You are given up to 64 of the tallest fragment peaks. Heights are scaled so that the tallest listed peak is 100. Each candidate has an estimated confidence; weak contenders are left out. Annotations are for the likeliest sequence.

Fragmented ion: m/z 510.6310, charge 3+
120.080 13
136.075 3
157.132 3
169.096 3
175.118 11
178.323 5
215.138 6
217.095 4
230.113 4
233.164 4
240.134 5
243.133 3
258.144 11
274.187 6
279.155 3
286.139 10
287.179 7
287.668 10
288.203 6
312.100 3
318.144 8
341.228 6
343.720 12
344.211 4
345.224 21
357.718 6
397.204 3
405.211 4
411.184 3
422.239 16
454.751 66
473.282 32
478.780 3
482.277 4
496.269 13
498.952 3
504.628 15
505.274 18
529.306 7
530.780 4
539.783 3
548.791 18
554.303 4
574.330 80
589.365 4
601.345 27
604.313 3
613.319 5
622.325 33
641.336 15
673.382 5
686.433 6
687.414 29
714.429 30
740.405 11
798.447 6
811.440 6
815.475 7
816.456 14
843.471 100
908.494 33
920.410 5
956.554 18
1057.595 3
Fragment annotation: y1 +R (175.118), y2 +V (274.187), y3 +A (345.224), y4 +Q (473.282), y5 +T (574.330), y5^2 (287.668), y6 +I (687.414), y6^2 (344.211), y7 +E (816.456), y11^2 (673.382), b3 +ALR (341.228), b5 +PY (601.345), b6 +L (714.429), b6^2 (357.718), b7 +E (843.471), b7^2 (422.239), b8 +I (956.554), b8^2 (478.780), b9 +T (1057.595), b9^2 (529.306), y5-NH3^2 (279.155), y7-H2O (798.447), a2 (157.132), a6 (686.433), a7 (815.475), precursor-H2O^3 (504.628), int. IT (215.138), int. TQ (230.113), int. LE (243.133), imm(Y) (136.075)
Assignment: ALRPYLEITQAVR
Probability: 0.99
Also possible: none
Precursor error: -0.9 ppm
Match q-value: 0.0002
Neutral mass: 1528.871 Da
Residues whose order the peaks leave open: A1-L2, P4-Y5
Apparently also in the isolation window: DGIFSTPAVSHEIR, charge 3, m/z 510.26; its peaks: b3 (286.139), y2 (288.203), y4 (554.303), y5 (641.336), y6 (740.405), y7 (811.440), y8 (908.494)

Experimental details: Species in the dataset: Yarrowia lipolytica and Rhodotorula toruloides. The sample: strain: IFO0880; material: cells; method: label-free data-dependent acquisition, Orbitrap Fusion Lumos. Protein digestion was performed with trypsin. Acquired with HCD fragmentation.